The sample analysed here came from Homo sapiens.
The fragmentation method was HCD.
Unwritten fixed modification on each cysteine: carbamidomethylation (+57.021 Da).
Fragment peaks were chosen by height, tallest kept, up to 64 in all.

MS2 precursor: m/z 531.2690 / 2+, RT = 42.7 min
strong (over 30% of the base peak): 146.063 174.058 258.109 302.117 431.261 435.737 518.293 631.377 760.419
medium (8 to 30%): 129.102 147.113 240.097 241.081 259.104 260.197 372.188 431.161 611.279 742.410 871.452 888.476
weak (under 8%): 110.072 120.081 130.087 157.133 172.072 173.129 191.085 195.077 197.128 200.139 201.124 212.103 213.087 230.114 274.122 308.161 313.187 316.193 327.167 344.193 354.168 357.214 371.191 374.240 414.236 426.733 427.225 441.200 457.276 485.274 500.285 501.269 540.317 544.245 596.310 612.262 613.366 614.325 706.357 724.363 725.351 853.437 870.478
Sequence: (ac)-MQELSGNIK
Reliability: firm
Other candidates: none
Modifications: acetylation on the N-terminus; Formula: C44H76N12O16S; Intensity explained: 83%; Bonds covered: 8 of 8; Taxon: Homo sapiens; Precursor neutral mass: 1060.523 Da
Peak identities: 518.293: y(5); 435.737: y(8)-H2O(2+); 631.377: y(6); 760.419: y(7); 258.109: int. QE; 431.261: y(4); 174.058: b(1); 302.117: b(2); 146.063: a(1); 871.452: y(8)-NH3; 431.161: b(3); 259.104: int. SGN; 888.476: y(8); 147.113: y(1); 742.410: y(7)-H2O; 372.188: int. LSGN; 260.197: y(2); 240.097: int. QE-H2O; 129.102: y(1)-H2O; 230.114: int. QE-CO; 130.087: y(1)-NH3; 374.240: y(3); 316.193: y(6)(2+); 173.129: int. LS-CO; 201.124: int. LS; 544.245: b(4); 500.285: y(5)-H2O; 357.214: y(3)-NH3; 371.191: int. QEL; 172.072: int. GN; 274.122: a(2); 501.269: y(5)-NH3; 613.366: y(6)-H2O; 414.236: y(4)-NH3